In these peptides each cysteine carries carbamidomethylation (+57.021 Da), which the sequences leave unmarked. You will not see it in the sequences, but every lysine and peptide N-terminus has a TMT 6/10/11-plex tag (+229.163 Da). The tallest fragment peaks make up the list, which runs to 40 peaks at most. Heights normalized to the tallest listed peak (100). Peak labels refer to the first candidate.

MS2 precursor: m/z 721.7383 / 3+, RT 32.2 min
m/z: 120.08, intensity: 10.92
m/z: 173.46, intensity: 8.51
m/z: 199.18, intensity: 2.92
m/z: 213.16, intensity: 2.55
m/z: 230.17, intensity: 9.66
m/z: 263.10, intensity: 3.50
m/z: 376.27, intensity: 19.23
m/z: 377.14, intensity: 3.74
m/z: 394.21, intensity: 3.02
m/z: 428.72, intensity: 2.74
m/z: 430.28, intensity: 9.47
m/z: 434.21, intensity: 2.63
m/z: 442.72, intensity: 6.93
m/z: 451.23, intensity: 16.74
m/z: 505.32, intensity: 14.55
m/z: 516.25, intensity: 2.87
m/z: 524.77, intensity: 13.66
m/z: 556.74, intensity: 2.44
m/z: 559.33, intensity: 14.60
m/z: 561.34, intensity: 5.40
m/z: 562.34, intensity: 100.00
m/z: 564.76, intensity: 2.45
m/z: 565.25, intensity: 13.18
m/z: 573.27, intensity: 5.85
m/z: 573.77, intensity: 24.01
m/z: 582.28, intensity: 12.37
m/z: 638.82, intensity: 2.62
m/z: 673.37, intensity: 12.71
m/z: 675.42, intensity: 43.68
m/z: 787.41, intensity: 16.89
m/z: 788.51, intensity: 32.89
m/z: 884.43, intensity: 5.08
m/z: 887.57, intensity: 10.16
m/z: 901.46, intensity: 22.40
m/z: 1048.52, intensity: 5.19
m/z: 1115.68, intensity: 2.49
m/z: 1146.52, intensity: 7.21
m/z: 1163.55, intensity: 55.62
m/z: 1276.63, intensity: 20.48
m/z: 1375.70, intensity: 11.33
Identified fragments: {"120.08": "imm(F)", "213.16": "int LV", "230.17": "intact tag", "263.10": "int FD", "376.27": "y(1)", "377.14": "int NFD", "430.28": "b(2)", "505.32": "y(2)", "559.33": "b(3)", "562.34": "y(3)", "673.37": "b(4)", "675.42": "y(4)", "787.41": "b(5)", "788.51": "y(5)", "884.43": "b(6)-NH3", "887.57": "y(6)", "901.46": "b(6)", "1048.52": "b(7)", "1115.68": "y(8)", "1146.52": "b(8)-NH3", "1163.55": "b(8)", "1276.63": "b(9)", "1375.70": "b(10)"}
Possible peptides: {"SLENNNFDLVILGEK": "99%"}
Precursor error: -2.7 ppm
Share of listed intensity explained: 77%
Backbone bonds with an ion: 13 of 14
From protein: ATP synthase subunit gamma (CTHT_0057740, G0SCM3)
Location: 121-135
Observed mass: 2162.193 Da
Residues the ladder does not order: S1-L2

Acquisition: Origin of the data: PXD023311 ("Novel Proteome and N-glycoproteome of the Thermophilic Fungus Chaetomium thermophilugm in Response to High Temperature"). Species of origin: Thermochaetoides thermophila. Conditions of this sample: strain: CGMCC 3.17990; material: mycelium; medium: CCM medium; time: 3 days growth; temperature: 30, 50 and 55 °C mixed in one TMT set; fraction: 1. Digestion of the proteins employed trypsin. How were the spectra acquired? On Q Exactive Plus, using HCD.